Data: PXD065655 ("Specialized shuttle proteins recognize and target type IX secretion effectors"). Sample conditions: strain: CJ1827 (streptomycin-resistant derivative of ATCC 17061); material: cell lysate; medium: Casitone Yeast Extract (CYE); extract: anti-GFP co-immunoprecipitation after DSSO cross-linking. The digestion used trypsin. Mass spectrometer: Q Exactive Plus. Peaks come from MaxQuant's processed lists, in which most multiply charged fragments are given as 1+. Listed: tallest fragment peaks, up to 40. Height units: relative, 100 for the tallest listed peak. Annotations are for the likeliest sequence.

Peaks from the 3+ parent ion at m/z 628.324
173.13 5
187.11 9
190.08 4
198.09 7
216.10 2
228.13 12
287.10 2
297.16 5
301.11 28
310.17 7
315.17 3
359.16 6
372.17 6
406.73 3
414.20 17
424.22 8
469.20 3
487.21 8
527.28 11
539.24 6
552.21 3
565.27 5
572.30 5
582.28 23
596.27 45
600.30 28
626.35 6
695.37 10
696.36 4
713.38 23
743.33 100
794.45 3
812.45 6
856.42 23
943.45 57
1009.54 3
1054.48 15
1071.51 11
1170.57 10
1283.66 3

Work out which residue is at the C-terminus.
Lysine (K)

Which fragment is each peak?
{"187.11": "b_2", "198.09": "internal QS-H2O", "216.10": "internal QS", "228.13": "internal VQ", "287.10": "internal GDN", "297.16": "internal VQS-H2O", "301.11": "internal D[+57.0215]Q", "310.17": "y_2", "315.17": "internal VQS", "359.16": "b_3", "372.17": "y_6^2+", "414.20": "internal D[+57.0215]QL", "424.22": "y_3", "469.20": "b_4-H2O", "487.21": "b_4", "527.28": "internal D[+57.0215]QLI", "539.24": "y_4", "572.30": "a_5", "582.28": "b_5-H2O", "596.27": "y_5", "600.30": "b_5", "695.37": "b_6-H2O", "713.38": "b_6", "743.33": "y_6", "794.45": "b_7-H2O", "812.45": "b_7", "856.42": "y_7", "943.45": "y_8", "1054.48": "y_9-NH3", "1071.51": "y_9", "1170.57": "y_10", "1283.66": "y_11"}

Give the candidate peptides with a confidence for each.
SVD[+57.0215]QLIVQSLFGDNYK
Confidence: highly likely, 90%

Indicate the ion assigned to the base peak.
The annotation at m/z 743.33 is y_6, which stands for the last 6 residues (FGDNYK), charge 1+.

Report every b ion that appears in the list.
b2, b3, b4, b5, b6 and b7.

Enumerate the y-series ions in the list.
y2, y3, y4, y5, y6, y7, y8, y9, y10 and y11.

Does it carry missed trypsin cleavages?
No, none.